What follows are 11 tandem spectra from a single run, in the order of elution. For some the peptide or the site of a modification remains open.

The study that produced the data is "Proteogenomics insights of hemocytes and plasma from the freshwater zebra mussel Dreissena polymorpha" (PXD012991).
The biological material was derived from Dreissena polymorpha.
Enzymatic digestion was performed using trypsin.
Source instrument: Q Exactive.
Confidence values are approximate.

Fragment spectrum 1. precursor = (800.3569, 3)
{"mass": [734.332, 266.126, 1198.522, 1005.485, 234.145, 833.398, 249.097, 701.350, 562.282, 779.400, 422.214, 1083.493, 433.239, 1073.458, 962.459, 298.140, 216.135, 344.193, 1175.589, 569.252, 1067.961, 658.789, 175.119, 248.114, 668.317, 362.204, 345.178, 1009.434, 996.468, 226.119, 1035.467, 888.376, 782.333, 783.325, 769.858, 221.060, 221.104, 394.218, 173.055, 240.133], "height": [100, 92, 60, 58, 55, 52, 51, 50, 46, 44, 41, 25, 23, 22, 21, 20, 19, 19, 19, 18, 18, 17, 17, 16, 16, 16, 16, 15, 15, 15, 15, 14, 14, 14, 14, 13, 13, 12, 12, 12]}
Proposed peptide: HQGVM[+15.9949]VGM[+31.9898]GQKDSYVGDEAQSK (prob. 90%)
Calculated mass: 2398.0529 Da | Share of listed intensity explained: 68% | Cleavages seen: 15 of 21 | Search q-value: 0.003
Ions assigned: internal GD = 173.055 | y2-H2O = 216.135 | internal GM[+31.9898] = 221.060 | y2 = 234.145 | b2-H2O = 248.114 | b2-NH3 = 249.097 | b2 = 266.126 | y3-H2O = 344.193 | y3-NH3 = 345.178 | y3 = 362.204 | a4 = 394.218 | b4 = 422.214 | y4 = 433.239 | y5 = 562.282 | b5 = 569.252 | b12++ = 658.789 | b6 = 668.317 | y7 = 734.332 | y8 = 833.398 | b8 = 888.376 | y9 = 996.468 | b10 = 1073.458 | y10 = 1083.493 | y11 = 1198.522

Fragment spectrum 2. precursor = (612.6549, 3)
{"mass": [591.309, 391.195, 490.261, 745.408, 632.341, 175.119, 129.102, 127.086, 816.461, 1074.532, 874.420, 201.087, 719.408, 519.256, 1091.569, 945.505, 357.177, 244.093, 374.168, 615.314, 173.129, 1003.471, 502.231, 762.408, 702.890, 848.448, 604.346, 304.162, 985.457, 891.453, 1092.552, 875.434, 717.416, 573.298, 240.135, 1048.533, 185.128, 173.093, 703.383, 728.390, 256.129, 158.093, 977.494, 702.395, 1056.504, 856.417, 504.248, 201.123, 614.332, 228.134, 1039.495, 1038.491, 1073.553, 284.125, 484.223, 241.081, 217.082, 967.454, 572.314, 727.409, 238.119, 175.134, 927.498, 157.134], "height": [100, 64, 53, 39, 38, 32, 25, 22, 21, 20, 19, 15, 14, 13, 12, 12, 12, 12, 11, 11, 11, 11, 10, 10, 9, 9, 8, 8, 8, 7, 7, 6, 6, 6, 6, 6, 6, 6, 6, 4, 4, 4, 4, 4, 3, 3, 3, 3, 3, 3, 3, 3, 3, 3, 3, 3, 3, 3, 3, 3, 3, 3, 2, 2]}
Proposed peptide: KFDQLLAEEK[+43.0058]TVSER (prob. 90%)
Calculated mass: 1834.9425 Da | Share of listed intensity explained: 68% | Cleavages seen: 10 of 14 | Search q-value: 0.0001 | Taxon: Dreissena polymorpha
Ions assigned: internal LA-CO = 157.134 | y1-NH3 = 158.093 | internal AE-CO = 173.093 | internal TV-CO = 173.129 | y1 = 175.119 | internal LA = 185.128 | internal AE = 201.087 | internal TV = 201.123 | internal SE = 217.082 | internal DQ = 244.093 | y2 = 304.162 | internal DQL = 357.177 | b3-NH3 = 374.168 | b3 = 391.195 | y4 = 490.261 | b4-NH3 = 502.231 | internal FDQL = 504.248 | b4 = 519.256 | y5-H2O = 573.298 | y5 = 591.309 | a5 = 604.346 | b5-H2O = 614.332 | b5-NH3 = 615.314 | b5 = 632.341 | b6-H2O = 727.409 | y6 = 762.408 | b7 = 816.461 | y7-NH3 = 874.420 | y7 = 891.453 | b8-H2O = 927.498 | b8 = 945.505 | y8-NH3 = 1003.471

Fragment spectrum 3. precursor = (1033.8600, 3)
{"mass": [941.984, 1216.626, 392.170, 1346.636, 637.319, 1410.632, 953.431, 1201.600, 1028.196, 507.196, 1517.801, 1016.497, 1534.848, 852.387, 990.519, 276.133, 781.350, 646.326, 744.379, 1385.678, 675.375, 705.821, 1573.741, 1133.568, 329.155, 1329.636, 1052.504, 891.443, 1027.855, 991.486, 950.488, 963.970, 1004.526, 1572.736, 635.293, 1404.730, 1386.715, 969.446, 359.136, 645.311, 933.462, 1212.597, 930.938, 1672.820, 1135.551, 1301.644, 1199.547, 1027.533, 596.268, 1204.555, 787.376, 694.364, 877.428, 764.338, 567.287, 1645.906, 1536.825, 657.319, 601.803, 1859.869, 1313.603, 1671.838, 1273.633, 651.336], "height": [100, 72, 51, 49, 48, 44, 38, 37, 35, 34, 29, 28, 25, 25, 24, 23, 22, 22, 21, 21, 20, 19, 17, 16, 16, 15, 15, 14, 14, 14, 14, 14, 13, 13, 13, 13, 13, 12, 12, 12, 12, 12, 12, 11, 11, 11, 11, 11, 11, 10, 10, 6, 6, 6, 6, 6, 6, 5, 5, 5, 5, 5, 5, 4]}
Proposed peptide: ALADHHVFLEGTLLKPN[+0.9840]MVTSGQSC[+57.0215]SRK picked at isotope +2 (prob. 45%); ALADHHVFLEGTLLKPNMVTSGQ[+0.9840]SC[+57.0215]SRK picked at isotope +2 (prob. 25%); ALADHHVFLEGTLLKPNMVTSGQSC[+57.0215]SRK picked at isotope +3 (prob. 15%)
Ions assigned, taking the likeliest candidate: b10++ = 567.287 | y5 = 637.319 | b6 = 645.311 | b12++ = 646.326 | b7 = 744.379 | b8 = 891.443 | b9 = 1004.526 | precursor-NH3+++ = 1027.533 | b10 = 1133.568 | b12-H2O = 1273.633 | b13-H2O = 1386.715 | b13 = 1404.730 | b14 = 1517.801 | b15 = 1645.906

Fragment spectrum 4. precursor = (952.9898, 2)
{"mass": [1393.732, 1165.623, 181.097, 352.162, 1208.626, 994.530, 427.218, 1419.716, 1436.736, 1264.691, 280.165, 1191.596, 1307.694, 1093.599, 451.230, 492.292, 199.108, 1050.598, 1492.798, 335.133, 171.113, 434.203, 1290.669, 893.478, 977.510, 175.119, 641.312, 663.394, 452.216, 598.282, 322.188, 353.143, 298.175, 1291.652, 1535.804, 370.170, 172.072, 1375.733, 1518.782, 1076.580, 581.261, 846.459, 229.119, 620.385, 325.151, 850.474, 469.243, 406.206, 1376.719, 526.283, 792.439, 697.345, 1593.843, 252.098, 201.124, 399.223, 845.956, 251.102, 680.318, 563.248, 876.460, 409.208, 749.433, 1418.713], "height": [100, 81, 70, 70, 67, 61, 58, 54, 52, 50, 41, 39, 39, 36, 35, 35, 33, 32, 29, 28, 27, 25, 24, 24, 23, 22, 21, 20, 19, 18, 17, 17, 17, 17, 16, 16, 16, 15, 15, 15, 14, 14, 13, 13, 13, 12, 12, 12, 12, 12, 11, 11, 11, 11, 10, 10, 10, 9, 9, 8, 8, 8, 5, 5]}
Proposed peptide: GNPTVEVDVTTEK[+43.0058]GLFR (prob. 85%); none of these (prob. 15%)
Calculated mass: 1903.9640 Da | Share of listed intensity explained: 69% | Cleavages seen: 13 of 16 | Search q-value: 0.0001 | Taxon: Dreissena polymorpha
Ions assigned: internal GL = 171.113 | b2 = 172.072 | y1 = 175.119 | internal PT-H2O = 181.097 | internal PT = 199.108 | internal TV = 201.124 | internal VE = 229.119 | b3-NH3 = 252.098 | internal PTV-H2O = 280.165 | internal PTV = 298.175 | y2 = 322.188 | b4-H2O = 352.162 | b4-NH3 = 353.143 | b4 = 370.170 | internal PTVE = 427.218 | b5-H2O = 451.230 | b5-NH3 = 452.216 | b5 = 469.243 | y4 = 492.292 | internal PTVEV = 526.283 | b6-NH3 = 581.261 | b6 = 598.282 | internal PTVEVD = 641.312 | y5 = 663.394 | b7-NH3 = 680.318 | b7 = 697.345 | y6 = 792.439 | y7-NH3 = 876.460 | y7 = 893.478 | y8-NH3 = 977.510 | y8 = 994.530 | y9-NH3 = 1076.580 | y9 = 1093.599 | y10-NH3 = 1191.596 | y10 = 1208.626 | y11-NH3 = 1290.669 | y11 = 1307.694 | y12-NH3 = 1419.716 | y12 = 1436.736 | y13-NH3 = 1518.782 | y13 = 1535.804

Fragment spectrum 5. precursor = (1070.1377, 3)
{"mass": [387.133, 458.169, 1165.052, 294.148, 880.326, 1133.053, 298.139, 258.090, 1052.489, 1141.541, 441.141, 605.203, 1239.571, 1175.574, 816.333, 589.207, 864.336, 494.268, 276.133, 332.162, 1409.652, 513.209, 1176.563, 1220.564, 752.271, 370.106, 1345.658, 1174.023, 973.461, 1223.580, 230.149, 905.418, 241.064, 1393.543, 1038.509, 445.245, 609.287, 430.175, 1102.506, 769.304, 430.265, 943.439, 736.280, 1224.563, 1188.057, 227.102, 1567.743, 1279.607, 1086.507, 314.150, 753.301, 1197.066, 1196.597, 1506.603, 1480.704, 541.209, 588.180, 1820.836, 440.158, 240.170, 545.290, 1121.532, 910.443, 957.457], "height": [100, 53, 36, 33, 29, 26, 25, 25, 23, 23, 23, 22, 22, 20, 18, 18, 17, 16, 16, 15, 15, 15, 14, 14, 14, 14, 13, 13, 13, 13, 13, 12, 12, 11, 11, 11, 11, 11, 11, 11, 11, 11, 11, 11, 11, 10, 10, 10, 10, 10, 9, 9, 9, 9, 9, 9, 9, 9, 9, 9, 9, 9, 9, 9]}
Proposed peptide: C[+57.0215]PESMFQPSFLGMESAGIHETTYNSIM[+15.9949]K (prob. 90%)
Calculated mass: 3207.4021 Da | Share of listed intensity explained: 44% | Cleavages seen: 13 of 27 | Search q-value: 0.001 | Taxon: Dreissena polymorpha
Ions assigned: y2-CH4SO = 230.149 | b2 = 258.090 | y2 = 294.148 | internal PSF-H2O = 314.150 | internal PSF = 332.162 | b3 = 387.133 | y4-CH4SO = 430.265 | internal PSFL = 445.245 | y4 = 494.268 | b5 = 605.203 | b6 = 752.271 | b7 = 880.326 | y16-H2O++ = 905.418 | y8 = 973.461 | y9-CH4SO = 1038.509 | y9 = 1102.506 | y21++ = 1165.052 | y22-NH3++ = 1220.564 | y10 = 1239.571 | y12 = 1409.652 | y13 = 1480.704 | y14 = 1567.743 | y17-CH4SO = 1820.836

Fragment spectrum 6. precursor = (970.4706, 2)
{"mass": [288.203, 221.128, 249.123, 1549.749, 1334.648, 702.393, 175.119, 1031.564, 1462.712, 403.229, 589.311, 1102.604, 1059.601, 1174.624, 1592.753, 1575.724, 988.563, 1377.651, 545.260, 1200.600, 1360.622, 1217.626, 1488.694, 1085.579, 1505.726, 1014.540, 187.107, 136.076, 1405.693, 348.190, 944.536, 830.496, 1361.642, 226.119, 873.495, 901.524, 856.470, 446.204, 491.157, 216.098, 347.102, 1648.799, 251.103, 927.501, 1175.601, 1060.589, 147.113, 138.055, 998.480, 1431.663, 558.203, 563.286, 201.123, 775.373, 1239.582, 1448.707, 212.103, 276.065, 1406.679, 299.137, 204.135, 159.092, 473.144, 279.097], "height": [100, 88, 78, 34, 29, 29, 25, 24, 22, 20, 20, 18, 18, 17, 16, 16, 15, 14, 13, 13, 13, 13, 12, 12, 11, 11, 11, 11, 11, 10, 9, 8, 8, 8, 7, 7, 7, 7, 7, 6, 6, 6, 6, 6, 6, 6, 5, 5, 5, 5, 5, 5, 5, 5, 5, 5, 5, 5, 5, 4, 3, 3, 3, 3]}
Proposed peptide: TFVSGAC[+57.0215]DASAK[+43.0058]LWDIR (prob. 90%)
Calculated mass: 1938.9258 Da | Share of listed intensity explained: 68% | Cleavages seen: 15 of 16 | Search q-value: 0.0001 | Taxon: Dreissena polymorpha
Ions assigned: Imm-W = 159.092 | y1 = 175.119 | internal VS = 187.107 | internal SGA = 216.098 | a2 = 221.128 | b2 = 249.123 | internal C[+57.0215]D = 276.065 | y2 = 288.203 | internal AC[+57.0215]D = 347.102 | b3 = 348.190 | y3 = 403.229 | b6 = 563.286 | y4 = 589.311 | y5 = 702.393 | y6-NH3 = 856.470 | y6 = 873.495 | y7-NH3 = 927.501 | y7 = 944.536 | y8-NH3 = 1014.540 | y8 = 1031.564 | y9-NH3 = 1085.579 | y9 = 1102.604 | y10-NH3 = 1200.600 | y10 = 1217.626 | y11-NH3 = 1360.622 | y11 = 1377.651 | y12-NH3 = 1431.663 | y12 = 1448.707 | y13-NH3 = 1488.694 | y13 = 1505.726 | y14-NH3 = 1575.724 | y14 = 1592.753

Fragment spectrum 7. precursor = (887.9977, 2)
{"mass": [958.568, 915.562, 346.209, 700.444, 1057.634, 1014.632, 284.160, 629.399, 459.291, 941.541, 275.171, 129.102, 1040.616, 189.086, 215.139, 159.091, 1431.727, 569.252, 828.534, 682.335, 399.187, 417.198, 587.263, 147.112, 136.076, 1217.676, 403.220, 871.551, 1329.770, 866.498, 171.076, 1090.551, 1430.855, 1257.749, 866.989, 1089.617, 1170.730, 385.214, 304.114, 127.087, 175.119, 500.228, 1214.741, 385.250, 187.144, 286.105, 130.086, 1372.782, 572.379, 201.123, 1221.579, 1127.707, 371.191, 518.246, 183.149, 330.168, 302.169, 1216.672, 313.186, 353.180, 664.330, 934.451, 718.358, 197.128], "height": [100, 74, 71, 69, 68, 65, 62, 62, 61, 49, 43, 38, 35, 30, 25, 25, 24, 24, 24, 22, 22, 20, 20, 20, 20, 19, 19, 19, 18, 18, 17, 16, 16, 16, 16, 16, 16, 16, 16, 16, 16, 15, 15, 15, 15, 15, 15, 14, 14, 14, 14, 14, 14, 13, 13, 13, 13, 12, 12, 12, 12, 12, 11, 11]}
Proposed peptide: STLTDSLVSK[+43.0058]AGIIAGAK (prob. 90%)
Calculated mass: 1773.9836 Da | Share of listed intensity explained: 65% | Cleavages seen: 15 of 17 | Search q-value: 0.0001 | Taxon: Dreissena polymorpha
Ions assigned: y1-H2O = 129.102 | y1-NH3 = 130.086 | y1 = 147.112 | b2-H2O = 171.076 | internal TL-CO = 187.144 | b2 = 189.086 | internal TL-H2O = 197.128 | y2-NH3 = 201.123 | internal TL = 215.139 | y3 = 275.171 | b3-H2O = 284.160 | internal TDS-H2O = 286.105 | b3 = 302.169 | internal TDS = 304.114 | internal IAGA = 313.186 | internal LTD = 330.168 | y4 = 346.209 | b4-H2O = 385.214 | b4 = 403.220 | internal LTDS = 417.198 | y5 = 459.291 | b5-H2O = 500.228 | b5 = 518.246 | y6 = 572.379 | b6-H2O = 587.263 | y7 = 629.399 | y8 = 700.444 | b7 = 718.358 | y9 = 871.551 | y10-NH3 = 941.541 | y10 = 958.568 | y11-NH3 = 1040.616 | y11 = 1057.634 | y12 = 1170.730 | y13 = 1257.749 | y14 = 1372.782

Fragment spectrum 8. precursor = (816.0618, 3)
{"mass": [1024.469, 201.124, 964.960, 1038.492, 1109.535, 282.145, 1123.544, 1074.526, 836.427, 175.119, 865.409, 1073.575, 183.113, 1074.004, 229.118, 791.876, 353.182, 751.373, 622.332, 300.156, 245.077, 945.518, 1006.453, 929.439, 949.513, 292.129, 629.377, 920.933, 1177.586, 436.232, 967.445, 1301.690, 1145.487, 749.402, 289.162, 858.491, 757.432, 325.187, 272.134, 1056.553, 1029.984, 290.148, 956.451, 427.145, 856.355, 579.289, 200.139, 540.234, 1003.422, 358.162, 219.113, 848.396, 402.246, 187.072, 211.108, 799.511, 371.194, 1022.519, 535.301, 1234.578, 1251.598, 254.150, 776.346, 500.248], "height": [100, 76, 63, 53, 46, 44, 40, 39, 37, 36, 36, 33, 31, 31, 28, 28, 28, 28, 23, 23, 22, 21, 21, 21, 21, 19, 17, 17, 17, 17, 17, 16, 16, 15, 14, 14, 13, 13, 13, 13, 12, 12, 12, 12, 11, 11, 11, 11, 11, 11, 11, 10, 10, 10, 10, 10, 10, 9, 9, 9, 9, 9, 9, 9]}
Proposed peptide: EVAAFAQFGSDLDQSTQNLLNR with a sodium ion in place of a proton (+21.982 Da) (unlocalised) (prob. 90%)
Taxon: Dreissena polymorpha
Ions assigned: y1 = 175.119 | a2 = 201.124 | b2-H2O = 211.108 | internal AF = 219.113 | b2 = 229.118 | y2-NH3 = 272.134 | b3-H2O = 282.145 | y2 = 289.162 | internal AAF = 290.148 | internal FGS = 292.129 | b3 = 300.156 | b4-H2O = 353.182 | b4 = 371.194 | y3 = 402.246 | b5-H2O = 500.248 | y5 = 629.377 | y6 = 757.432 | y14++ = 791.876 | y7 = 858.491 | y15++ = 865.409 | y16-NH3++ = 920.933 | y16++ = 929.439 | y8 = 945.518 | y17-NH3++ = 956.451 | y17++ = 964.960 | y18-NH3++ = 1029.984 | y18++ = 1038.492 | y9-NH3 = 1056.553 | y9 = 1073.575 | y19++ = 1074.004 | y20++ = 1109.535 | b11 = 1145.487 | y11 = 1301.690

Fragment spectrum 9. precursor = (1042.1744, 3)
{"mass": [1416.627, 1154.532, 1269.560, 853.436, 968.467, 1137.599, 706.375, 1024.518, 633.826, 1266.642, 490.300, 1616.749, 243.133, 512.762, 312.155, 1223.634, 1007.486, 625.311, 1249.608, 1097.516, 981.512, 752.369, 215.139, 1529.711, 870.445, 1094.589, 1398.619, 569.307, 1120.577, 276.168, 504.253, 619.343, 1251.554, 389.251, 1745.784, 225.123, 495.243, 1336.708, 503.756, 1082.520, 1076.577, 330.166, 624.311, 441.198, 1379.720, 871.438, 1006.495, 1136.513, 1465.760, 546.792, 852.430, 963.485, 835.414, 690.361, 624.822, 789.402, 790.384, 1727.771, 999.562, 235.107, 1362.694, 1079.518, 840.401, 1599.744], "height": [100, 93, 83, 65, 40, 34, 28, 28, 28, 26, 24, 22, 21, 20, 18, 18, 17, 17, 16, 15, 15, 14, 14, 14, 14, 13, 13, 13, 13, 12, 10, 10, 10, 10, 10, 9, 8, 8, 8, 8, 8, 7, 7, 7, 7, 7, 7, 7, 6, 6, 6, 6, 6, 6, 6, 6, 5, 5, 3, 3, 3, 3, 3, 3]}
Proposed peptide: ALSSQHQTK[+43.0058]IEIESLFDGEDFSETLTR (prob. 90%)
Calculated mass: 3123.4997 Da | Share of listed intensity explained: 86% | Cleavages seen: 19 of 26 | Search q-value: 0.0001 | Taxon: Dreissena polymorpha
Ions assigned: internal TL = 215.139 | internal IE-H2O = 225.123 | internal FS = 235.107 | internal IE = 243.133 | y2 = 276.168 | internal IES-H2O = 312.155 | internal IES = 330.166 | y3 = 389.251 | y4 = 490.300 | b9-H2O++ = 503.756 | b9-NH3++ = 504.253 | b9++ = 512.762 | b10++ = 569.307 | y5 = 619.343 | b6 = 624.311 | b11-H2O++ = 624.822 | b11-NH3++ = 625.311 | b11++ = 633.826 | b12++ = 690.361 | y6 = 706.375 | b7 = 752.369 | b14-H2O++ = 789.402 | b8-H2O = 835.414 | y7 = 853.436 | y8 = 968.467 | b9-NH3 = 1007.486 | b9 = 1024.518 | y9 = 1097.516 | b10-NH3 = 1120.577 | y10-H2O = 1136.513 | b10 = 1137.599 | y10 = 1154.532 | b11-NH3 = 1249.608 | y11-H2O = 1251.554 | b11 = 1266.642 | y11 = 1269.560 | b12-NH3 = 1362.694 | b12 = 1379.720 | y12-H2O = 1398.619 | y12 = 1416.627 | y13 = 1529.711 | y14 = 1616.749 | y15-H2O = 1727.771 | y15 = 1745.784

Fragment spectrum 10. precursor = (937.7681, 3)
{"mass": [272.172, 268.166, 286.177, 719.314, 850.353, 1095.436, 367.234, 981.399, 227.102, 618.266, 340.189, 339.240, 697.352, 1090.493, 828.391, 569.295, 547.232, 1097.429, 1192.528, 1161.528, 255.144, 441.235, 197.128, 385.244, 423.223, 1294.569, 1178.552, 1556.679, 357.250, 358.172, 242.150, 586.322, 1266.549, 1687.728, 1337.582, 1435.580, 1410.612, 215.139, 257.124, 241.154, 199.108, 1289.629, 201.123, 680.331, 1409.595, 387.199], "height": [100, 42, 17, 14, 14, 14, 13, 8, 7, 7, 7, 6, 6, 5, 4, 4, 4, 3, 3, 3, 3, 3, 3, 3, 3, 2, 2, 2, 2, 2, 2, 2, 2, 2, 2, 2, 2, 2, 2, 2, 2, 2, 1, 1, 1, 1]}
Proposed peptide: no reliable match

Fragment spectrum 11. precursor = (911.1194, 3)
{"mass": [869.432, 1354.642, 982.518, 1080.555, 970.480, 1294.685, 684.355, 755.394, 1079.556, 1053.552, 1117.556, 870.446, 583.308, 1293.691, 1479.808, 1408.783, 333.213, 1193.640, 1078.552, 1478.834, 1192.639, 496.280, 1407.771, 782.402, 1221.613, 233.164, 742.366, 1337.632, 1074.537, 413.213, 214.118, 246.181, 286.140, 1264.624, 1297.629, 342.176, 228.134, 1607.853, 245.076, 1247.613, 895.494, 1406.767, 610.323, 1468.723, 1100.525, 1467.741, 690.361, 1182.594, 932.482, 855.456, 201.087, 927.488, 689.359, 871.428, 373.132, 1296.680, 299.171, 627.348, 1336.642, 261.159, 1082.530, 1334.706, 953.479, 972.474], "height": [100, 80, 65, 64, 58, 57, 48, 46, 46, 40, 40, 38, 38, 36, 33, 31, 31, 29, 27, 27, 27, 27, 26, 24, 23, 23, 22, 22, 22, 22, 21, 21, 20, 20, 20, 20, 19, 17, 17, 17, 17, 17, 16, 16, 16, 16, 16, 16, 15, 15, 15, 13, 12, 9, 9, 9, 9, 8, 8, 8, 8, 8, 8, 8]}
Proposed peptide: LGK[+43.0058]GVEDLDFFIGDEALNATSYSVK (prob. 50%); [+43.0058]-LGKGVEDLDFFIGDEALNATSYSVK (prob. 25%); none of these (prob. 25%)
Ions assigned, taking the likeliest candidate: internal EA = 201.087 | internal LN = 228.134 | internal FI-CO = 233.164 | internal ED = 245.076 | y2 = 246.181 | internal FI = 261.159 | internal GVE = 286.140 | internal ALN = 299.171 | y3 = 333.213 | internal GDEA = 373.132 | y4 = 496.280 | y5 = 583.308 | b6-NH3 = 610.323 | b6 = 627.348 | y6 = 684.355 | b12++ = 689.359 | b7 = 742.366 | y7 = 755.394 | b8 = 855.456 | y8 = 869.432 | b9 = 970.480 | y9 = 982.518 | y10 = 1053.552 | b10-NH3 = 1100.525 | b10 = 1117.556 | y11 = 1182.594 | b11-NH3 = 1247.613 | b11 = 1264.624 | y12 = 1297.629 | y13-H2O = 1336.642 | y13-NH3 = 1337.632 | y13 = 1354.642 | y14 = 1467.741